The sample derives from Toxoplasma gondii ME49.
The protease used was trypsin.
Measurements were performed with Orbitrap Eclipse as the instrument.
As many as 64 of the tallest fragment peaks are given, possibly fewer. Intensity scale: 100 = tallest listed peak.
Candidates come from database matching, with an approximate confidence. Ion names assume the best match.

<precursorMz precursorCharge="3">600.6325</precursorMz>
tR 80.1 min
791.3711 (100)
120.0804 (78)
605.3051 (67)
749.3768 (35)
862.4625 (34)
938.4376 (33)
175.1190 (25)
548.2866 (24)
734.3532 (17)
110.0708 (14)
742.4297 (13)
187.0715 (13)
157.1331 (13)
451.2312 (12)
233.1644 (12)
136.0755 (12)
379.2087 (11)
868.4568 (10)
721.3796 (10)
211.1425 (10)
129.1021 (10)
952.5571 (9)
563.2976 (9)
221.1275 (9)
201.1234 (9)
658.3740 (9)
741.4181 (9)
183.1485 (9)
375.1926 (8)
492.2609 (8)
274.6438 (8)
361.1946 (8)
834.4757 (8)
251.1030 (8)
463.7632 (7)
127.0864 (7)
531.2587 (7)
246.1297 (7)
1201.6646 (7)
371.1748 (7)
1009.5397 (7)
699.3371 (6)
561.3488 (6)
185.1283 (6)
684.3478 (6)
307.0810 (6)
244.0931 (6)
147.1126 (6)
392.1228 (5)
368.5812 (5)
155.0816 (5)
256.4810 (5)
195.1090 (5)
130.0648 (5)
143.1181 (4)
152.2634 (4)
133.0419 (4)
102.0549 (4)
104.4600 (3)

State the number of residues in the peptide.
Its length is 16 residues.

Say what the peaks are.
ion	m/z
y1	175.1190
y3	451.2312
y4	548.2866
y4^2	274.6438
y5	605.3051
y6	734.3532
y7	791.3711
y8	938.4376
b2	185.1283
b4	379.2087
b7	749.3768
b7^2	375.1926
b8	862.4625
b9	1009.5397
y4-NH3	531.2587
b4-H2O	361.1946
a2	157.1331
a7	721.3796
GP-CO internal	127.0864
GP internal	155.0816
PI-CO internal	183.1485
GE internal	187.0715
PI internal	211.1425
GEG internal	244.0931
PIC(+57.02) internal	371.1748
imm. E	102.0549
imm. H	110.0708
imm. F	120.0804
imm. C(cam)	133.0419

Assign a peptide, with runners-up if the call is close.
ALGHPIC(+57.02)LFGEGPFER
P(correct): 0.99

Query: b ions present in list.
b2, b4, b7, b8 and b9.

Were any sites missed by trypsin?
Zero missed sites.

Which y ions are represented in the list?
y1, y3, y4, y5, y6, y7 and y8.